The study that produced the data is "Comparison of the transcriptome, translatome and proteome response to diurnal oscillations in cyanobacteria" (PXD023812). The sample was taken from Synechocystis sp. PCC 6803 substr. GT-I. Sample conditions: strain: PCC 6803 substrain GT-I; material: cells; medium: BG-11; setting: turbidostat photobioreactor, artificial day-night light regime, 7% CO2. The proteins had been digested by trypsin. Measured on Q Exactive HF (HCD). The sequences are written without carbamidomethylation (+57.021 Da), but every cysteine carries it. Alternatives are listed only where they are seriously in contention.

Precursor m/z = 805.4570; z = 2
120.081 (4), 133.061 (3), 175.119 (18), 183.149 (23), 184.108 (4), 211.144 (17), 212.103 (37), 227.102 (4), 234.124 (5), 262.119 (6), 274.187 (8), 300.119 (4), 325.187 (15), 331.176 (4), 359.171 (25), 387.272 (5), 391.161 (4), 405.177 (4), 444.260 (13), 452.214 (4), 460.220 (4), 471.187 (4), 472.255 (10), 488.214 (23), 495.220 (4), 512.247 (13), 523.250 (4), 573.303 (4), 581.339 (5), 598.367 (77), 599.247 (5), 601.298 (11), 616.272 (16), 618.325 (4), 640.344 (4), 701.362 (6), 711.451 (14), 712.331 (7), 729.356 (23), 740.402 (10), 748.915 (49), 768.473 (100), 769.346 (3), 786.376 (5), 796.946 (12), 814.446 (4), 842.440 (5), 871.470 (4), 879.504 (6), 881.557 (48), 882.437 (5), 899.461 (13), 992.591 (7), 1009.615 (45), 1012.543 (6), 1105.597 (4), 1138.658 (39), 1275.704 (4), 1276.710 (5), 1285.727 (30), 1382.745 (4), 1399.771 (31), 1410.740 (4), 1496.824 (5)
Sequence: IPNFEQLGLPNIVR (prob. 0.99)
Modified residues: none
Molecular formula: C74H120N20O20
Monoisotopic mass: 1608.8988 Da
Error: +0.4 ppm
Explained intensity: 90%
Bond coverage: 12 of 13
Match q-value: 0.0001
Fragment ions: 175.119 [y1], 274.187 [y2], 387.272 [y3], 598.367 [y5], 711.451 [y6], 768.473 [y7], 881.557 [y8], 1009.615 [y9], 1138.658 [y10], 1285.727 [y11], 1399.771 [y12], 1496.824 [y13], 748.915 [y13^2+], 211.144 [b2], 325.187 [b3], 472.255 [b4], 601.298 [b5], 729.356 [b6], 842.440 [b7], 899.461 [b8], 1012.543 [b9], 581.339 [y5-NH3], 992.591 [y9-NH3], 1382.745 [y12-NH3], 740.402 [y13-NH3^2+], 712.331 [b6-NH3], 882.437 [b8-NH3], 183.149 [a2], 444.260 [a4], 573.303 [a5], 701.362 [a6], 814.446 [a7], 871.470 [a8], 796.946 [prec-NH3^2+], 184.108 [int(PN-CO)], 212.103 [int(PN)], 234.124 [int(NF-CO)], 262.119 [int(NF)], 359.171 [int(PNF)], 391.161 [int(NFE)], 405.177 [int(FEQ)], 488.214 [int(PNFE)], 616.272 [int(PNFEQ)], 120.081 [immonium F]